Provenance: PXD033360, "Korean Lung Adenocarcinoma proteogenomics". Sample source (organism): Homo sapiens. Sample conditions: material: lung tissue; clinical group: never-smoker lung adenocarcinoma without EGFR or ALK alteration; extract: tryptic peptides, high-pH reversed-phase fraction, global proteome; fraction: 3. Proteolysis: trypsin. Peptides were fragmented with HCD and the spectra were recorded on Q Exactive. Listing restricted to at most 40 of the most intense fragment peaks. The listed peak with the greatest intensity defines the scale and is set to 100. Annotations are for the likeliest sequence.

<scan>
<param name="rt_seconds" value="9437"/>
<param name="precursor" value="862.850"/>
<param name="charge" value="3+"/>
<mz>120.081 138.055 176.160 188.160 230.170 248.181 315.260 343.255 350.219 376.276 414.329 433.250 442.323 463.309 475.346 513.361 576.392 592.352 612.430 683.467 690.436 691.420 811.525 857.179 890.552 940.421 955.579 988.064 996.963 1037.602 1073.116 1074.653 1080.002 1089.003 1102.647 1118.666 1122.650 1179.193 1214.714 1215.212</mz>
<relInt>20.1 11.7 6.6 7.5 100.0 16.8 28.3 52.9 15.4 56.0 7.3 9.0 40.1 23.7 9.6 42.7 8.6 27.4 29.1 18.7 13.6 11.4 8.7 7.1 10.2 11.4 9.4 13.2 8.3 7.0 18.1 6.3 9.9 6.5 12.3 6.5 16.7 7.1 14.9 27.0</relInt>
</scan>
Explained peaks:
  376.276 y1
  475.346 y2
  576.392 y3
  690.436 y4
  890.552 y6
  1118.666 y8
  988.064 y16++
  1037.602 y17++
  1073.116 y18++
  1122.650 y19++
  343.255 b1
  442.323 b2
  513.361 b3
  612.430 b4
  683.467 b5
  811.525 b6
  955.579 b8
  1102.647 b9
  315.260 a1
  414.329 a2
  1074.653 a9
  857.179 precursor-NH3+++
  120.081 Imm-F
  230.170 tag ion
Rank 1: [TMT6plex]-LVAVAQSGFPLRVESINTVK[TMT6plex] [0.99]
Modified residues: a TMT 6/10/11-plex tag on the N-terminus and a TMT 6/10/11-plex tag on K20
Formula: C112[13C]8H202N28[15N]2O32
Intensity explained: 72%
Protein match: RalBP1-associated Eps domain-containing protein 1 (REPS1, Q96D71)
Precursor neutral mass: 2585.528 Da
Residues whose order the peaks leave open: S7-G8, P10-R12, V13-E14, S15-I16